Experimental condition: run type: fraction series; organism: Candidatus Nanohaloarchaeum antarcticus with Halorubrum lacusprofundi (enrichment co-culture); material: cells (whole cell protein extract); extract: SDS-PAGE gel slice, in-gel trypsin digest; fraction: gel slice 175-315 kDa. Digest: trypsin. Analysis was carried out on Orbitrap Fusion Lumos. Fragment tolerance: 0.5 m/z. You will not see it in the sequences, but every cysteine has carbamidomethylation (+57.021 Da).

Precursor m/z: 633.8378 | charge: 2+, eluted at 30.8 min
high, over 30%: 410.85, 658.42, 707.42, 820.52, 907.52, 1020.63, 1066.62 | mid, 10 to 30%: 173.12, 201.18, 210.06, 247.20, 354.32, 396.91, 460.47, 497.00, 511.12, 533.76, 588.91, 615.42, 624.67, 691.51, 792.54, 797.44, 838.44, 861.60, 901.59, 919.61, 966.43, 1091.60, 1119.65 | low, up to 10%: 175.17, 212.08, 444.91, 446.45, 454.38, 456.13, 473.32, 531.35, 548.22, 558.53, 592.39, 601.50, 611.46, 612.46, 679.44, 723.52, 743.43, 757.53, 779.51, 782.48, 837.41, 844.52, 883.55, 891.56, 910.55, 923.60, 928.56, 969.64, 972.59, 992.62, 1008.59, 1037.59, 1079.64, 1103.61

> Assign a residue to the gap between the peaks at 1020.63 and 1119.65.
Measured gap 99.02 versus residue mass 99.07: a match to valine (V).

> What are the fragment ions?
247.20 -> y2, 969.64 -> y9, 1066.62 -> y10, 533.76 -> y10^2+, 201.18 -> b2, 679.44 -> b7, 792.54 -> b8, 396.91 -> b8^2+, 907.52 -> b9, 454.38 -> b9^2+, 1020.63 -> b10, 1119.65 -> b11, 173.12 -> a2, 992.62 -> a10

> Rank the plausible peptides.
AEPGRPAIDIVE (99%)